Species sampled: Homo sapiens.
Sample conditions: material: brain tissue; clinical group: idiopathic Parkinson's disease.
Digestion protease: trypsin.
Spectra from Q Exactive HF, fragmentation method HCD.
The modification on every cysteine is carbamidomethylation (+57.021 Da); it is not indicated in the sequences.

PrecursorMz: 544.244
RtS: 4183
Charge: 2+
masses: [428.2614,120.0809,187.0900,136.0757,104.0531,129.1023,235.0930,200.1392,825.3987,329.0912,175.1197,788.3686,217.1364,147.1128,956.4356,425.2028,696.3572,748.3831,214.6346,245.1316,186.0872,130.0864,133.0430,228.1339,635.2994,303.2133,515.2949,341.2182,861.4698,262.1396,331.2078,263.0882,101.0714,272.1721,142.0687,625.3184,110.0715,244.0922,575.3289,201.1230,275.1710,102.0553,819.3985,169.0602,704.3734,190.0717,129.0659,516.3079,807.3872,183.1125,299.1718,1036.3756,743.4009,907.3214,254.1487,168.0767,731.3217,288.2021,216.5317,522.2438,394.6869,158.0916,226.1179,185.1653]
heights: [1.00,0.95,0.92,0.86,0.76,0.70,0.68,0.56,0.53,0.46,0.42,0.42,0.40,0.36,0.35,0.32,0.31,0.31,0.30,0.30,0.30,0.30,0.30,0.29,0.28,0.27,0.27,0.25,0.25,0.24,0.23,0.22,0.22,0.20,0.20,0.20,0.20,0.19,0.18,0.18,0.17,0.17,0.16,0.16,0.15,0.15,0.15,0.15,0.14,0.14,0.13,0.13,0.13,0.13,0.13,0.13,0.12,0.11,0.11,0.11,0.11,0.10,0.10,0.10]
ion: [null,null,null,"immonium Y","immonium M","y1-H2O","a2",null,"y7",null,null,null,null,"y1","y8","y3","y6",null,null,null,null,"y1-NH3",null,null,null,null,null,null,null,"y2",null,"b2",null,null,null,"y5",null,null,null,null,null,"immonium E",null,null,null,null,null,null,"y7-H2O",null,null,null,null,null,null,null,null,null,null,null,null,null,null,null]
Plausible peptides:
- MMEASLYDK (prob. 99%)
Share of listed intensity explained: 33% | Cleavages seen: 7 of 8 | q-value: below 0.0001 | Source protein: Dedicator of cytokinesis protein 4 (DOCK4, Q8N1I0) | Location: 1297-1305 | Measured neutral mass: 1086.473 Da | Residues whose order the peaks leave open: S5-L6
Probably co-isolated: NLLITADNSK, charge 2, m/z 544.80; its peaks: b2 228.1339, b3 341.2182, y6 635.2994, y7 748.3831, y8 861.4698